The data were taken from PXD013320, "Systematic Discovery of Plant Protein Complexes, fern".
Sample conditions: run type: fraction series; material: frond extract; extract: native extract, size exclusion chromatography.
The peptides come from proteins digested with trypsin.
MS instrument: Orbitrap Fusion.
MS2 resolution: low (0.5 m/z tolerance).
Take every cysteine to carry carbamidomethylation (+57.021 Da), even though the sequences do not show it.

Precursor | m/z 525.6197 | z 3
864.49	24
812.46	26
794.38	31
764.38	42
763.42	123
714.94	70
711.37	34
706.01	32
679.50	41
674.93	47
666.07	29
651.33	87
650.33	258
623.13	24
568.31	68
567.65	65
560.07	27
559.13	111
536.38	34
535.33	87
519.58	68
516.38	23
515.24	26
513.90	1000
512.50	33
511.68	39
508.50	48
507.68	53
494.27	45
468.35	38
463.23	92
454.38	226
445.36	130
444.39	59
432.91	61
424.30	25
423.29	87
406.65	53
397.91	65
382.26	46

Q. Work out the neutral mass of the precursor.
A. 1573.837 Da, from (m/z − 1.00728) × 3.

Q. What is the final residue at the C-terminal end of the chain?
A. Lysine, K.

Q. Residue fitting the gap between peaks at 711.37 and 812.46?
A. The spacing of 101.09 matches threonine (T), whose residue mass is 101.05.

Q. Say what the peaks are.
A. 535.33 y5, 650.33 y6 +D, 763.42 y7 +L, 382.26 y7 2+, 864.49 y8 +T, 432.91 y8 2+, 468.35 y9 2+ +A, 674.93 y13 2+, 711.37 b7, 812.46 b8 +T, 463.23 b9 2+ +L, 423.29 b4-H2O, 494.27 b5-H2O, 454.38 b9-H2O 2+, 559.13 y11-H2O 2+ or y11-NH3 2+, 424.30 b4-H2O isotope, 536.38 y5 isotope, 651.33 y6 isotope, 764.38 y7 isotope

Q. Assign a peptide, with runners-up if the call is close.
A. EPTLAQATLDGFLAK, probability 0.99

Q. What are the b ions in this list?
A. b7, b8 and b9.